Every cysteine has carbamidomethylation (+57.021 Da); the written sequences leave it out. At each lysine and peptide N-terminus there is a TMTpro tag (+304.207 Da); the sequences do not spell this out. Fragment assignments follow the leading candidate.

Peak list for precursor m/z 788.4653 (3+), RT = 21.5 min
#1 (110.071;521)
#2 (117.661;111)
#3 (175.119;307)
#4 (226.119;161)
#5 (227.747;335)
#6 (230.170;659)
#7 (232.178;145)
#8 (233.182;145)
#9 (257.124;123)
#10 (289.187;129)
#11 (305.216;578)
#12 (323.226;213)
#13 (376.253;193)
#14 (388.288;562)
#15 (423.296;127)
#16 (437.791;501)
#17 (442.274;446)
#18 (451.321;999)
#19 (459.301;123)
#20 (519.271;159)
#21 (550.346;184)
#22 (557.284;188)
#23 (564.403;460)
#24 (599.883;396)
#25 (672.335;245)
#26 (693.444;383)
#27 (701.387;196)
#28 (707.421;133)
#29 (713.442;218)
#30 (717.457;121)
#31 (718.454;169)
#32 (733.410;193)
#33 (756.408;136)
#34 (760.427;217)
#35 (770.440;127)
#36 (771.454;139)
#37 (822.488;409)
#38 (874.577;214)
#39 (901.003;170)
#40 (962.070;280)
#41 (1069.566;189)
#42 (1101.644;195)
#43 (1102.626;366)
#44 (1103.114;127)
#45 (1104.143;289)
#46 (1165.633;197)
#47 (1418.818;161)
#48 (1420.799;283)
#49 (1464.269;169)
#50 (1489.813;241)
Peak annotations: {"110.071": "Imm-H", "305.216": "cleaved tag", "437.791": "b2^2", "442.274": "b1", "451.321": "y1", "550.346": "b4^2", "564.403": "y2", "599.883": "b5^2", "693.444": "y3", "707.421": "b7^2", "771.454": "b8^2", "822.488": "y4", "874.577": "b2", "1165.633": "y7", "1489.813": "y10"}
Rank 1: HKPQVSQQEELK
Chance of being right: 0.99
Formula: C86[13C]21H178N22[15N]6O30; Precursor error: -2.1 ppm; Share of listed intensity explained: 44%; Backbone bonds with an ion: 9 of 11; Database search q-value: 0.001; Protein match: Ubiquinol-cytochrome c reductase complex assembly factor 6 (UQCC6, Q69YU5); Precursor neutral mass: 2362.374 Da; Order not fixed by the main ion series: P3-Q4, S6-Q7

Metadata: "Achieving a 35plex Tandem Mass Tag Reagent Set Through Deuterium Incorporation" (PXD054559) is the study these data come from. The sample was obtained from Homo sapiens. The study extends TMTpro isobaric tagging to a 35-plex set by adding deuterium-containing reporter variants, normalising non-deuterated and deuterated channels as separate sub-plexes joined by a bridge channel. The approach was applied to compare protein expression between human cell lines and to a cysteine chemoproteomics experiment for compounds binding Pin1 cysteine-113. Sample details: material: cells. Proteolysis: trypsin. Frag. method: HCD.